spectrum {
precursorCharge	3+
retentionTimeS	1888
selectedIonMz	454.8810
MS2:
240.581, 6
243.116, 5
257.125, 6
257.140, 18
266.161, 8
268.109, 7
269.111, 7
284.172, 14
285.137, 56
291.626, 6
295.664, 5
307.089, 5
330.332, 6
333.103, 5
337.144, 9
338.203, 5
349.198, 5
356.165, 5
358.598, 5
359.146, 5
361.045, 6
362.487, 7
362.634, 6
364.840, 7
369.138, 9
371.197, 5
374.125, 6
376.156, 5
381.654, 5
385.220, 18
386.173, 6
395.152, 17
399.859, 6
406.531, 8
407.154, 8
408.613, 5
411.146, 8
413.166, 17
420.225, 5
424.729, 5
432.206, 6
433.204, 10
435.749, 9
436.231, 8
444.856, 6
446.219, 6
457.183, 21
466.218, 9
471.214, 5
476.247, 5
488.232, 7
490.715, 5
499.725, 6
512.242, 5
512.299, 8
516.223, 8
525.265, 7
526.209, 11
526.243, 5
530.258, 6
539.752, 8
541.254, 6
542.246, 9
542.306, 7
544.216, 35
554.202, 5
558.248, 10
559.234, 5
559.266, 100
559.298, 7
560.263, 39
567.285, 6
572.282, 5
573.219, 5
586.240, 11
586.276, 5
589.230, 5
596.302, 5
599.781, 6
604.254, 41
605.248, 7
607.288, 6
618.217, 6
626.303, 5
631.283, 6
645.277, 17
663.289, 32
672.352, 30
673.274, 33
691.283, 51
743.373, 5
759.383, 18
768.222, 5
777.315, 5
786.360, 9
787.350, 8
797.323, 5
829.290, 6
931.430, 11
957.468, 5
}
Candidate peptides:
1) FHFGDSLC[+71.0371]THK [99%]
Chemical formula: C61H87N17O17S | Calculated mass: 1361.6187 Da | Explained intensity: 49% | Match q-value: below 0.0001 | Protein's organism: Homo sapiens | Residues whose order the peaks leave open: F1-H2, G4-D5, H10-K11
Marked peaks: 257.140 -> a2, 266.161 -> y2-H2O, 284.172 -> y2, 285.137 -> b2, 337.144 -> b6-H2O++, 385.220 -> y3, 407.154 -> internal FGDS, 432.206 -> b3, 457.183 -> internal HFGD, 466.218 -> y8++, 471.214 -> b4-H2O, 526.243 -> internal LC[+71.0371]TH, 539.752 -> y9++, 541.254 -> y4-H2O, 542.246 -> y4-NH3, 559.266 -> y4, 586.240 -> b5-H2O, 604.254 -> b5, 663.289 -> a6, 672.352 -> y5, 673.274 -> b6-H2O, 691.283 -> b6, 759.383 -> y6, 786.360 -> b7-H2O, 931.430 -> y8

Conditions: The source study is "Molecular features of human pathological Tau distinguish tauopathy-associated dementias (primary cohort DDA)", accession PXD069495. The sample derives from Homo sapiens. The proteins were cleaved with trypsin. Spectra were acquired on timsTOF Pro.